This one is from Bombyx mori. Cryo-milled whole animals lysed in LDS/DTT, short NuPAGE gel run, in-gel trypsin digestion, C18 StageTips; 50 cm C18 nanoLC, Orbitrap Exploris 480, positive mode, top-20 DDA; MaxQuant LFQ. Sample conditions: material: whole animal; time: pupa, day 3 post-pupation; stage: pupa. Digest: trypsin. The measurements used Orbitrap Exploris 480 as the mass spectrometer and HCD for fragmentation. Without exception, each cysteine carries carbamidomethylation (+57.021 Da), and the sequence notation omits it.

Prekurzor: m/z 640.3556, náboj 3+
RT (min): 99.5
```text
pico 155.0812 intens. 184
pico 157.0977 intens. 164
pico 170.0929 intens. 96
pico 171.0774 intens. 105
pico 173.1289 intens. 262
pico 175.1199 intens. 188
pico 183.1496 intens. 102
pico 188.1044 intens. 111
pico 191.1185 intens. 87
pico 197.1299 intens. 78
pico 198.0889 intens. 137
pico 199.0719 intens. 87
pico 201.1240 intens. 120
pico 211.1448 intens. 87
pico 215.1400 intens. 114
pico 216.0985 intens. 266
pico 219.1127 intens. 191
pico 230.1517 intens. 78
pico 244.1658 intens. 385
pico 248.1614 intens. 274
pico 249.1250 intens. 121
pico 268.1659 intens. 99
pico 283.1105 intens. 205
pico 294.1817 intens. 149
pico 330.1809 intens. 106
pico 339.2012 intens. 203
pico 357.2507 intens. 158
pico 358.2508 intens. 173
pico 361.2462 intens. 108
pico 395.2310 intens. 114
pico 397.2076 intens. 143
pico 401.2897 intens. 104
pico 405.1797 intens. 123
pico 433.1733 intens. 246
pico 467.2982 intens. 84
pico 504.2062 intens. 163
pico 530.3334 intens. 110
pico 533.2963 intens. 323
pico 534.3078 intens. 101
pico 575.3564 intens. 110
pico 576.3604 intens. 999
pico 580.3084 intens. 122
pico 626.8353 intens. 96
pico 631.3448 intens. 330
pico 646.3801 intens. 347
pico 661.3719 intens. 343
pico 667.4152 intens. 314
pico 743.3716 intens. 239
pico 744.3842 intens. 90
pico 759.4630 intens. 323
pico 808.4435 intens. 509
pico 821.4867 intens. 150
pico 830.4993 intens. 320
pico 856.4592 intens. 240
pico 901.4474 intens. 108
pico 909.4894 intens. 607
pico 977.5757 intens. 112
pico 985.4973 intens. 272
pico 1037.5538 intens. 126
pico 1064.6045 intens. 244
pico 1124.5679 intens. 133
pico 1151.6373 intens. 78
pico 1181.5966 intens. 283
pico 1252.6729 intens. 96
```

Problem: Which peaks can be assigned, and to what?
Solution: y2 = 248.1614 | y3 = 395.2310 | y5 = 580.3084 | y6 = 743.3716 | y7 = 856.4592 | y8 = 985.4973 | y11 = 1252.6729 | y11++ = 626.8353 | b2 = 201.1240 | b6 = 667.4152 | b8 = 821.4867 | y2-H2O = 230.1517 | b12-H2O++ = 661.3719 | a2 = 173.1289 | internal PGI = 268.1659 | internal PLQ = 339.2012 | internal PGIE = 397.2076 | internal KPLQ = 467.2982

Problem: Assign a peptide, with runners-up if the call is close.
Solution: SLKPLQPGIELYNAFTK
Estimated confidence: highly likely

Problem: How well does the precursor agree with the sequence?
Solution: Calc. m/z 640.3594, error -5.9 ppm.

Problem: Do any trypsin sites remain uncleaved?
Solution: No missed sites.

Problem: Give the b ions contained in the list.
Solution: b2, b6 and b8.